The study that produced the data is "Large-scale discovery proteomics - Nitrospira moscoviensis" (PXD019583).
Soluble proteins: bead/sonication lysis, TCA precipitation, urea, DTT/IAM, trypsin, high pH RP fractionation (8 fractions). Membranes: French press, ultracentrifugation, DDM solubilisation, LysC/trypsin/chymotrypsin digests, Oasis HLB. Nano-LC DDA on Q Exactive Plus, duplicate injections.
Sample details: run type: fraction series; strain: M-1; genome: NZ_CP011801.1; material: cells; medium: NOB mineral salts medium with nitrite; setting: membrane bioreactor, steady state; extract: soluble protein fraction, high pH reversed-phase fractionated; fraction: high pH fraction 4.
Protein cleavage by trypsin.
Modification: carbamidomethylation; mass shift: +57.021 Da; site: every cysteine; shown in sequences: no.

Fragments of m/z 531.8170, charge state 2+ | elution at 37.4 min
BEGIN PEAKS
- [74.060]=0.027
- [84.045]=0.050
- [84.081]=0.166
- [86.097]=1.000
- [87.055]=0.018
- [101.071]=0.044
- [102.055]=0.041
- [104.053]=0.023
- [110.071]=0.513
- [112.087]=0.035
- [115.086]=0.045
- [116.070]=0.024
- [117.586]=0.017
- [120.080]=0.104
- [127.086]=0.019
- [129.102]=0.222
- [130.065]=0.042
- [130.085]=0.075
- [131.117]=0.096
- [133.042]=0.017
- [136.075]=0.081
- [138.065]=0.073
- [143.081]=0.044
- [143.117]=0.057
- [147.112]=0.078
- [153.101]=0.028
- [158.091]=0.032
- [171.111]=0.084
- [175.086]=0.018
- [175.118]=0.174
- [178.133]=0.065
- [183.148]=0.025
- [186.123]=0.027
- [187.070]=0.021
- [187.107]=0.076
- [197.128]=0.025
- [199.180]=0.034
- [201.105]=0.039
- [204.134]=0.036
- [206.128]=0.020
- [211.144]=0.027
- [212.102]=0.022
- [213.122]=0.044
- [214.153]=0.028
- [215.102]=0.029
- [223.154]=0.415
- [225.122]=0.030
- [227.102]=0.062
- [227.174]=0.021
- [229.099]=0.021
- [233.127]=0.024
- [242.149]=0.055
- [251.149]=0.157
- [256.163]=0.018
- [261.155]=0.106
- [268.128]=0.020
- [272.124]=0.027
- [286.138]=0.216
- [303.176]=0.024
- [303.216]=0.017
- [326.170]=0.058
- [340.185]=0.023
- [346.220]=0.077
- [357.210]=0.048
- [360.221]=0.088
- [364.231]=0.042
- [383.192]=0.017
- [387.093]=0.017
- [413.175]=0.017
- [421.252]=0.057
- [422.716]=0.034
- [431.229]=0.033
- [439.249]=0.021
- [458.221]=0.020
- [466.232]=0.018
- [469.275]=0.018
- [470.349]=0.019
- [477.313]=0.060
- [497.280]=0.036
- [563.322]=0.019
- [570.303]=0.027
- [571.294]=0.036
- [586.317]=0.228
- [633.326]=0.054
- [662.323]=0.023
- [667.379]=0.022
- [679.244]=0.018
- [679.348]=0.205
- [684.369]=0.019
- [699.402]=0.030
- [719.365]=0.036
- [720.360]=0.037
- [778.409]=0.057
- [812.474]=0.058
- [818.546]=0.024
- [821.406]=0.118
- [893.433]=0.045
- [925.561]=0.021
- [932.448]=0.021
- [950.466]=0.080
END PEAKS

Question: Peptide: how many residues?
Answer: It has 10 residues.

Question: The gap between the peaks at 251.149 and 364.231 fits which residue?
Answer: The residue matching the gap of 113.082 is leucine or isoleucine (L/I), residue mass 113.084.

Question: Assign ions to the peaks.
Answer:
147.11 → y1
204.13 → y2
261.16 → y3
360.22 → y4
586.32 → y6
699.40 → y7
812.47 → y8
925.56 → y9
251.15 → b2
364.23 → b3
477.31 → b4
129.10 → y1-H2O
130.09 → y1-NH3
186.12 → y2-H2O
187.11 → y2-NH3
346.22 → b3-H2O
421.25 → b8-H2O++
223.15 → a2
183.15 → internal LP-CO
199.18 → internal IL-CO
211.14 → internal LP
227.10 → internal PE
227.17 → internal IL
268.13 → internal EVG-H2O
286.14 → internal EVG
326.17 → internal PEV
340.19 → internal LPE
383.19 → internal PEVG
439.25 → internal LPEV
84.05 → Imm-E-H2O
84.08 → Imm-K-NH3
86.10 → Imm-L/I
102.06 → Imm-E
110.07 → Imm-H

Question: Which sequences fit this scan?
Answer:
1) HILLPEVGGK - near certain

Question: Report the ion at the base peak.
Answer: The annotation at m/z 86.097 is Imm-L/I, which stands for the immonium ion of leucine or isoleucine.

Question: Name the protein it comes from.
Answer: Molybdopterin-synthase adenylyltransferase (thiF, A0A0K2GCY6), residues 14 to 23.

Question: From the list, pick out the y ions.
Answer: y1, y2, y3, y4, y6, y7, y8 and y9.

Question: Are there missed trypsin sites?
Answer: No.